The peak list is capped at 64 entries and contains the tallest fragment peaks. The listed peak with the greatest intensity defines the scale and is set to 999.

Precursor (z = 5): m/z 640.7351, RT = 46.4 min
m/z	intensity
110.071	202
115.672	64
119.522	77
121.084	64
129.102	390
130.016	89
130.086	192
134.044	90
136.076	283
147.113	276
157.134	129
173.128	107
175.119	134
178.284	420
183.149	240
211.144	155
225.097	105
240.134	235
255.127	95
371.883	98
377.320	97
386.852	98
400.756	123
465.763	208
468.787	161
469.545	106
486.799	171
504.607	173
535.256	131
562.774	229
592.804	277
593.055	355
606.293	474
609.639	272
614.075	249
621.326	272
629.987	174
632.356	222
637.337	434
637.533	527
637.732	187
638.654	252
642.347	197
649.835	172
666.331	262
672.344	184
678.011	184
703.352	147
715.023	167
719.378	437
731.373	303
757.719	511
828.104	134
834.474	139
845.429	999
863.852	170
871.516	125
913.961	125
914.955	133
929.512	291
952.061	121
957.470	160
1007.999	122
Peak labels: y1 at 147.113 | y4 at 535.256 | y5 at 606.293 | y6 at 719.378 | y8 at 929.512 | b11^2+ at 649.835 | b12^2+ at 731.373 | b14^2+ at 845.429 | b15^2+ at 913.961 | b15^3+ at 609.639 | b16^2+ at 957.470 | b16^3+ at 638.654 | b17^2+ at 1007.999 | b17^3+ at 672.344 | b18^3+ at 715.023 | b19^3+ at 757.719 | y1-H2O at 129.102 | y1-NH3 at 130.086 | parent-NH3^5+ at 637.337 | int. PL-CO at 183.149 | int. PL at 211.144 | int. HS at 225.097 | H immonium at 110.071 | Y immonium at 136.076 | parent-NH3^5+ isotope at 637.533 | parent-NH3^5+ 2nd isotope at 637.732
Proposed peptide: RLEEEGDRVITYLDHSTQKPLIAC[Carbamidomethyl]VEK (0.90)
Molecular formula: C138H227N39O46S | Mass error: +1.5 ppm | Bond coverage: 12 of 26 | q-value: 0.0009 | Precursor neutral mass: 3198.639 Da | Residues whose order the peaks leave open: R1-T11, L13-D14, P20-L21, C24-E26

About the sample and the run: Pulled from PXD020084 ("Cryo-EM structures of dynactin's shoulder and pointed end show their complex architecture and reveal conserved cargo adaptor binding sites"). The sample under study is from Homo sapiens. Purified dynactin crosslinked with BS3, acetone precipitated, reduced, alkylated, Lys-C/trypsin digested; crosslinks enriched by SCX or peptide SEC fractionation; nanoLC on 50 cm EASY-Spray column, Orbitrap Fusion Lumos data-dependent acquisition. Experimental condition: run type: fraction series; material: purified dynactin complex from brain; treatment: BS3 crosslinking; dose: 1.5 mM BS3; time: 2 hours crosslinking at 4 °C; extract: strong cation exchange crosslink enrichment; fraction: SCX fractions 24-27. Protein digestion was performed with trypsin. Instrument = Orbitrap Fusion Lumos.